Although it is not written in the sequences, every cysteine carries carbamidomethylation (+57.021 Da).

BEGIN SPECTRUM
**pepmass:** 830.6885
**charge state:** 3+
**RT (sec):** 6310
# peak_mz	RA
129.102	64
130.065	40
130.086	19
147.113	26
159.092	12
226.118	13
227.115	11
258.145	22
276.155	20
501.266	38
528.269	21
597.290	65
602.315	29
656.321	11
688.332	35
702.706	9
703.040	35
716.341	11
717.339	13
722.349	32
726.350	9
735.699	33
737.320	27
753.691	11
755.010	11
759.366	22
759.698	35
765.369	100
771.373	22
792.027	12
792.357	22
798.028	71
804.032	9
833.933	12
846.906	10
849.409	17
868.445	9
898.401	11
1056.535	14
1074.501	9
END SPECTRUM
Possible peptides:
1. SRFHS(+79.97)PSTTWS(+79.97)PNKDTPQEK (high)
PTMs: phosphorylation on S5 and phosphorylation on S11; Formula: C101H154N30O40P2; Error: +0.9 ppm; Share of listed intensity explained: 48%; Bonds covered: 8 of 19; Protein's organism: Homo sapiens; Residues whose order the peaks leave open: S1-H4, P6-S11, P12-K14, P17-Q18
Peak annotations: y(1)-H2O at 129.102; y(1)-NH3 at 130.086; y(1) at 147.113; imm W at 159.092; PQ internal at 226.118; b(2)-NH3 at 227.115; y(2)-H2O at 258.145; y(2) at 276.155; y(4) at 501.266; b(4) at 528.269; b(5)-H3PO4 at 597.290; y(5) at 602.315; y(11)-H3PO4^2+ at 656.321; y(6) at 717.339; precursor-H3PO4^3+ at 798.028; y(15)-H3PO4^2+ at 849.409; y(15)^2+ at 898.401; y(9) at 1056.535

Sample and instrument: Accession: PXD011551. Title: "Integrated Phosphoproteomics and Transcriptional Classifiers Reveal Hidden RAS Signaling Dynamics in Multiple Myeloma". The biological material was derived from Homo sapiens. Sample conditions: health: multiple myeloma; strain: AMO-1; extract: phosphopeptide enrichment (Fe3+-IMAC). Protease used: trypsin. Acquisition details: instrument Q Exactive Plus, fragmentation HCD.